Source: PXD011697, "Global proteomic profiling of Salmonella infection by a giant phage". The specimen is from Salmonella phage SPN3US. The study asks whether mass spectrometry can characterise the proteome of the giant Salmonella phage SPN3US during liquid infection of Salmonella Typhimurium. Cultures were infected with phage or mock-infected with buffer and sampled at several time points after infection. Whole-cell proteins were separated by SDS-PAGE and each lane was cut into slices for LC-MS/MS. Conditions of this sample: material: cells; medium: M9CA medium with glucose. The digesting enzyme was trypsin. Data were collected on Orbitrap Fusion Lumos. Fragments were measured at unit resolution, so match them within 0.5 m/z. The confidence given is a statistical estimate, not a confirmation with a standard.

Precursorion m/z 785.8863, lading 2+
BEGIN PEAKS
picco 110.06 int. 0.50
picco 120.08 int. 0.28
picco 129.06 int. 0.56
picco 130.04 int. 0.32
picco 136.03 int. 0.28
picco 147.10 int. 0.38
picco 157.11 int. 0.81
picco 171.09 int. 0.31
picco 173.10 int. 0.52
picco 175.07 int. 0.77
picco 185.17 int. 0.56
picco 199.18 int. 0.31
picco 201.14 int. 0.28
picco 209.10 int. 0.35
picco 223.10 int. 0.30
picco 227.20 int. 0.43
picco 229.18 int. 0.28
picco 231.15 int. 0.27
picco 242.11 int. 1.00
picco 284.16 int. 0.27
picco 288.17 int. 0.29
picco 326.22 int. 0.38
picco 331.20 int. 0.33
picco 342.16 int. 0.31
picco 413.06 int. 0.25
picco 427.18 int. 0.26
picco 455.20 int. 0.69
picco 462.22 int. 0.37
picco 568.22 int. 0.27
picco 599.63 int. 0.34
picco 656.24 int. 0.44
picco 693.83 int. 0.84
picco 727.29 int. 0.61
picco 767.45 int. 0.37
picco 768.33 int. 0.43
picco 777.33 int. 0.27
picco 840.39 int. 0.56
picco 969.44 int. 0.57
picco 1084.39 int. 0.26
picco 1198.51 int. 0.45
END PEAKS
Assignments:
y1 +R	175.07
y2 +I	288.17
y4 +SS	462.22
y5 +H[+57.0215]	656.24
y6 +A	727.29
y7 +L	840.39
y8 +E	969.44
y9 +D	1084.39
y10 +N	1198.51
y10^2+	599.63
y12^2+ +GM	693.83
b2 +AL	185.17
b3 +G	242.11
a2	157.11
Peptide candidates: {"ALGMNDELAH[+57.0215]SSIR": "likely"}